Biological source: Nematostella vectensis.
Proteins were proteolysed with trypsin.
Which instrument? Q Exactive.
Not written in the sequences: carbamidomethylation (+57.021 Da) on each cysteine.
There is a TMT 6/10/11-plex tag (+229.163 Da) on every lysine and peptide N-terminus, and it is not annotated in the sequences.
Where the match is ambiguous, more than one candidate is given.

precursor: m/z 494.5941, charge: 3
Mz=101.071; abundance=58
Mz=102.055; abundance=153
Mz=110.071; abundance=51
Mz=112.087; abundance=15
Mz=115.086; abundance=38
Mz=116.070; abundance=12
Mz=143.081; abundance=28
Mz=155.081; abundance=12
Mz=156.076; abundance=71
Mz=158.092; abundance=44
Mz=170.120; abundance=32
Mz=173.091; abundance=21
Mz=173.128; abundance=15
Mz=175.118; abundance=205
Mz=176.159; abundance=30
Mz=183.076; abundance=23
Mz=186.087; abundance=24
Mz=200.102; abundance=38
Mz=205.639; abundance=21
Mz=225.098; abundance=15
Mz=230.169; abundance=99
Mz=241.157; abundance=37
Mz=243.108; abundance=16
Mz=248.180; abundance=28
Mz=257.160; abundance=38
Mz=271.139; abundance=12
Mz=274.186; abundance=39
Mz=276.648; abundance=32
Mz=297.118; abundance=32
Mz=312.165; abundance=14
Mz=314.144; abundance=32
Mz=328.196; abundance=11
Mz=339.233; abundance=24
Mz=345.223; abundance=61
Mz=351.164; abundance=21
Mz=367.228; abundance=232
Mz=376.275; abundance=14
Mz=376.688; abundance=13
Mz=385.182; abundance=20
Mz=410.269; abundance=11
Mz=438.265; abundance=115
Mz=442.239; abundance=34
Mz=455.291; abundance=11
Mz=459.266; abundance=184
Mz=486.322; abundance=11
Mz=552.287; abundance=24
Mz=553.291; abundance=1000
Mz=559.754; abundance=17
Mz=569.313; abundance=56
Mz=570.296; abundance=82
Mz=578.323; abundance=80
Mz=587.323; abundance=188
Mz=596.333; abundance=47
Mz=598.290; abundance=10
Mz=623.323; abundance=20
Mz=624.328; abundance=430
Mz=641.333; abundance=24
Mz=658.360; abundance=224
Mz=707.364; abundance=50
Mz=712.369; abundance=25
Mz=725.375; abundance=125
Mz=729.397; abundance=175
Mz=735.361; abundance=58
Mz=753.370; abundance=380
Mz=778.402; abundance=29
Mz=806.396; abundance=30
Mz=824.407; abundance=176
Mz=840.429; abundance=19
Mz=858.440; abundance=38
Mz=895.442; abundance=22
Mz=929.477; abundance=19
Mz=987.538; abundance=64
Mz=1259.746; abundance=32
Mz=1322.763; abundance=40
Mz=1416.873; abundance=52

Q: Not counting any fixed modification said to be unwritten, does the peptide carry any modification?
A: No modifications to list.

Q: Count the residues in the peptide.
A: Number of residues: 12.

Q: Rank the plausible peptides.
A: HADAEAAQNAVR
Estimated confidence: 99%

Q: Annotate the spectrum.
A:
101.071 imm(Q)
102.055 imm(E)
110.071 imm(H)
112.087 imm(R-NH3)
115.086 AA-CO internal
143.081 AA internal
158.092 y1-NH3
175.118 y1
186.087 NA internal
200.102 AQ internal
230.169 intact tag
243.108 QN internal
257.160 y2-NH3
271.139 AAQ internal
274.186 y2
314.144 AQN internal
328.196 y3-NH3
339.233 a1
345.223 y3
367.228 b1
385.182 AAQN internal
410.269 a2
438.265 b2
442.239 y4-NH3
459.266 y4
553.291 b3
570.296 y5-NH3
587.323 y5
596.333 a4
624.328 b4
641.333 y6-NH3
658.360 y6
712.369 y7-NH3
725.375 a5
729.397 y7
735.361 b5-H2O
753.370 b5
806.396 b6-H2O
824.407 b6
840.429 y8-H2O
858.440 y8
895.442 b7
929.477 y9

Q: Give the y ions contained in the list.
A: y1, y2, y3, y4, y5, y6, y7, y8 and y9.

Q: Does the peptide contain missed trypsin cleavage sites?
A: It has none.

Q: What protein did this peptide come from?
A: Armadillo segment polarity protein (NEMVEDRAFT_v1g121800, A7SKL9), residues 166 to 177; it is shared, with other genes numbering 1.

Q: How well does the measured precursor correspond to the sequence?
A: The calculated m/z is 494.5935, so the error is +1.3 ppm.